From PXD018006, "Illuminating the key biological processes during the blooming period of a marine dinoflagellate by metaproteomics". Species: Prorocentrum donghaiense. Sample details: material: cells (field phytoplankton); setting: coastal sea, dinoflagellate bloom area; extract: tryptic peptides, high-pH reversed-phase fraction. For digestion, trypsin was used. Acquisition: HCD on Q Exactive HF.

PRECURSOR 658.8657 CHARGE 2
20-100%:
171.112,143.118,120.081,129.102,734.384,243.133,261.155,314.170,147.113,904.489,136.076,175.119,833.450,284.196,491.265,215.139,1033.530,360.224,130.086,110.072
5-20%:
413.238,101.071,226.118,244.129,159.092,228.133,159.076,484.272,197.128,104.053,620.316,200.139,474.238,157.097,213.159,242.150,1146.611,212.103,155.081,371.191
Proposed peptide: AVLEAVGSVMVNK [very strong, 99%]
PTMs: none
Molecular formula: C57H101N15O18S
Calculated monoisotopic mass: 1315.7170 Da
Explained intensity: 73%
Residues whose order the peaks leave open: A1-V2, G7-V9
Marked peaks: {"171.112": "b2", "143.118": "a2", "129.102": "y1-H2O", "734.384": "y7", "243.133": "int LE", "261.155": "y2", "314.170": "int LEA", "147.113": "y1", "904.489": "y9", "833.450": "y8", "284.196": "b3", "491.265": "y4", "215.139": "int LE-CO", "1033.530": "y10", "360.224": "y3", "130.086": "y1-NH3", "413.238": "b4", "244.129": "y2-NH3", "228.133": "int AVG", "484.272": "b5", "104.053": "imm(M)", "474.238": "y4-NH3", "157.097": "int VG", "213.159": "int VL", "1146.611": "y11"}